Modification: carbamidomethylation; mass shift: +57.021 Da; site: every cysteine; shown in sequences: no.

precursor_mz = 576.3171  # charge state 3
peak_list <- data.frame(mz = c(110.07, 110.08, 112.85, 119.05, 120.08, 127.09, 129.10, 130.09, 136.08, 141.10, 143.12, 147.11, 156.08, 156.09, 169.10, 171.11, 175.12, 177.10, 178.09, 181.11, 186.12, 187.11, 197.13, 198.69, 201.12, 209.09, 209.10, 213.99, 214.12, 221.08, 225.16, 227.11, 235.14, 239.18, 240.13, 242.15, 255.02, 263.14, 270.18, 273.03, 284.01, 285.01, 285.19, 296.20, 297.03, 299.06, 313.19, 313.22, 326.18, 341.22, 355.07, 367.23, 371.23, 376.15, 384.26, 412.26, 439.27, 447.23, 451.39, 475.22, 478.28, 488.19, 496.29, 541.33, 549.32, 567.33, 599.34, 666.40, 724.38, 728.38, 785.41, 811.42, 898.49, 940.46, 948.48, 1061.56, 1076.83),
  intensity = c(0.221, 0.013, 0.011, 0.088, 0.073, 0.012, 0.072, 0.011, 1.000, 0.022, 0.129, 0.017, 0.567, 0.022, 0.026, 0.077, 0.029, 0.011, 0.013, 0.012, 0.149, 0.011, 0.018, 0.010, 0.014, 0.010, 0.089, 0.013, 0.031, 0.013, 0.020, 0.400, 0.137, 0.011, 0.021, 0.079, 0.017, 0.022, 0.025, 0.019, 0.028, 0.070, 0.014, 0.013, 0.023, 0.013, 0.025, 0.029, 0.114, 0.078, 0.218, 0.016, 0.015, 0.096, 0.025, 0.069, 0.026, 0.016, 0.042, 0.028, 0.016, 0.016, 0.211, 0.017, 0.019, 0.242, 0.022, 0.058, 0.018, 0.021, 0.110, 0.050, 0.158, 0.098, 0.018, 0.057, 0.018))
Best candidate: VAEKLDEIYVAGLVAH
How sure: 99%
Alternatives: none close
Modifications: none
Elemental formula: C79H127N19O24
Calculated monoisotopic mass: 1725.9301 Da
Cleavages seen: 11 of 15
Protein match: Heterogeneous nuclear ribonucleoprotein Q (SYNCRIP, O60506)
Residues: 39-54
Assignments:
- immonium H, 110.07
- immonium Y, 136.08
- a2, 143.12
- y1, 156.08
- b2, 171.11
- y2-H2O, 209.10
- y2, 227.11
- internal YV-CO, 235.14
- internal AGL, 242.15
- internal YV, 263.14
- internal GLV, 270.18
- y3, 326.18
- internal VAGL, 341.22
- internal EKL, 371.23
- y4, 439.27
- y5, 496.29
- b5, 541.33
- y6, 567.33
- y7, 666.40
- b7, 785.41
- b8, 898.49
- b9, 1061.56

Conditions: Sample organism: Homo sapiens. The data were collected using HCD fragmentation.